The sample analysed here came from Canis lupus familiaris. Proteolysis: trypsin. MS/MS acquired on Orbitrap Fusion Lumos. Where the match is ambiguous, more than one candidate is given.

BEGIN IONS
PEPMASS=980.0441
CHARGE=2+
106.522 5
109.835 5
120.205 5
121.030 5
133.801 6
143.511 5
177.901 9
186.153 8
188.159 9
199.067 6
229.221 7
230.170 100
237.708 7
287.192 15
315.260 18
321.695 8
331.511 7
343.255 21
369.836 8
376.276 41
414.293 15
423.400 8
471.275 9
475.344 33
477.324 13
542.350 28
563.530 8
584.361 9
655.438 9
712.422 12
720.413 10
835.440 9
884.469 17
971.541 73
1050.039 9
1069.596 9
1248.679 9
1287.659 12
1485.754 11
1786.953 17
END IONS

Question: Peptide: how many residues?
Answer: It has 15 residues.

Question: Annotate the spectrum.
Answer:
376.276,y1 +K[+229.1629]
475.344,y2 +V
287.192,b1 +[+229.1629]-G
471.275,b3 +PS
584.361,b4 +L
712.422,b5 +Q
884.469,b7 +GD
230.170,tag ion

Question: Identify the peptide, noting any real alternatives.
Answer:
1. [+229.1629]-GPSLQGDLAVSDDVK[+229.1629] | 0.99

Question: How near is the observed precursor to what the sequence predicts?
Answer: Calculated m/z 980.0436 implies an error of +0.5 ppm.

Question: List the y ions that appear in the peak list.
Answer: y1 and y2.

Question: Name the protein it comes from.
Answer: AHNAK nucleoprotein (AHNAK, A0A8C0MJ24), residues 5613 to 5627.

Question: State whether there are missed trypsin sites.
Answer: No missed cleavages.